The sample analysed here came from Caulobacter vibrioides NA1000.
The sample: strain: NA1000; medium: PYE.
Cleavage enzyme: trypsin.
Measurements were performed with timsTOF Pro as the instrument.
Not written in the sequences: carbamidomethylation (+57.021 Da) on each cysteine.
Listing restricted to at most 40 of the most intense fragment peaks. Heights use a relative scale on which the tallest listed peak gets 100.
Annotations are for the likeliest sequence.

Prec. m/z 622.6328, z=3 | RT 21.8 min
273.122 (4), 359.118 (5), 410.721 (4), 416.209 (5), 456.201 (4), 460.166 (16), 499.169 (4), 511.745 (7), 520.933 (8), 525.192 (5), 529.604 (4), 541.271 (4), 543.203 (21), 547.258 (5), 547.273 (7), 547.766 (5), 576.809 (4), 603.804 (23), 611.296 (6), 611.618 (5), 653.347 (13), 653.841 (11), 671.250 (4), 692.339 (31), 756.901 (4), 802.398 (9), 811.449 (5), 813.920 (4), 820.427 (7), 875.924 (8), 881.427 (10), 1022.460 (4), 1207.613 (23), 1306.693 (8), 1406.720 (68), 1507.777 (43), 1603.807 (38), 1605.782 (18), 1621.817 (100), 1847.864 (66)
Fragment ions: {"y6": 692.339, "y7": 820.427, "y7 2+": 410.721, "y9 2+": 511.745, "y10 2+": 547.273, "y11 2+": 603.804, "y12 2+": 653.347, "y13": 1406.720, "y14": 1507.777, "y15": 1621.817, "y16 2+": 875.924, "b3": 359.118, "b4": 460.166, "y2-NH3": 273.122, "y15-H2O": 1603.807, "y15-H2O 2+": 802.398, "b5-H2O": 543.203}
Candidates, best first: {"DENTTVIASDKPAAYDR": "secure, 99%"}
Modifications: none | Error: -2.0 ppm | Share of listed intensity explained: 65% | Backbone bonds with an ion: 10 of 16 | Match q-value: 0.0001 | Taxon: Caulobacter vibrioides